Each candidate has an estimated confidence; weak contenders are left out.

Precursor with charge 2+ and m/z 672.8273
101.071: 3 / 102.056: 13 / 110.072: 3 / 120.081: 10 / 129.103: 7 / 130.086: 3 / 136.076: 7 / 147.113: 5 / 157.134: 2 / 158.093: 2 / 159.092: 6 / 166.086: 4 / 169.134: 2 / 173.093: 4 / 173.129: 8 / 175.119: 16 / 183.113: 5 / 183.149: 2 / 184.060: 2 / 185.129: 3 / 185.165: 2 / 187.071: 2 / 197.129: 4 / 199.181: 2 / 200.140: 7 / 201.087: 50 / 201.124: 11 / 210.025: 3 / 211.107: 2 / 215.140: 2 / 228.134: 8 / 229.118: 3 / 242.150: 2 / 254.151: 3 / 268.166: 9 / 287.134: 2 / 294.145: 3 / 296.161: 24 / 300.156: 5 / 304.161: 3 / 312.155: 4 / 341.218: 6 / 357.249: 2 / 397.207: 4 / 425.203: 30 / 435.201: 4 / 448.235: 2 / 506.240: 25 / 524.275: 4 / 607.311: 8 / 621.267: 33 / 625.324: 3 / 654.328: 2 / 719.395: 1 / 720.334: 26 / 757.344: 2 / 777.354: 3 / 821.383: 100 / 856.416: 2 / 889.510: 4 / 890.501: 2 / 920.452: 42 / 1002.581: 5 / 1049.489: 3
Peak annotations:
y_1 175.12
y_2 304.16
y_3 435.20
y_4 506.24
y_5 621.27
y_6 720.33
y_7 821.38
y_8 920.45
y_9 1049.49
b_3 296.16
b_4 425.20
b_5 524.28
b_6 625.32
y_1-17 158.09
y_2-17 287.13
b_6-18 607.31
a_2 197.13
a_3 268.17
a_4 397.21
int(LA-28) 157.13
int(AE-28) 173.09
int(VT-28) 173.13
int(VT-18) 183.11
int(LA) 185.13
int(DA) 187.07
int(AE) 201.09
int(VT) 201.12
int(EV-18) 211.11
int(EV) 229.12
int(AEV) 300.16
Imm-Q 101.07
Imm-E 102.06
Matches:
1. [Gln->pyro-Glu]-QLAEVTVDAMER: 0.99
Mods: cyclisation to pyroglutamate on the N-terminus; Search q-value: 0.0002; Protein: Aminopeptidase (Tb11.02.1070, Q386F5); Order taken from the database: Q1-A3

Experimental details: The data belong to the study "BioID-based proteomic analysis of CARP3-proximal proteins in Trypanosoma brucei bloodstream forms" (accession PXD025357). This one is from Trypanosoma brucei. Enzyme used for proteolysis: trypsin. Acquisition was done on Q Exactive. Processing: isotope clusters collapsed and converted to charge 1; other peaks left as measured.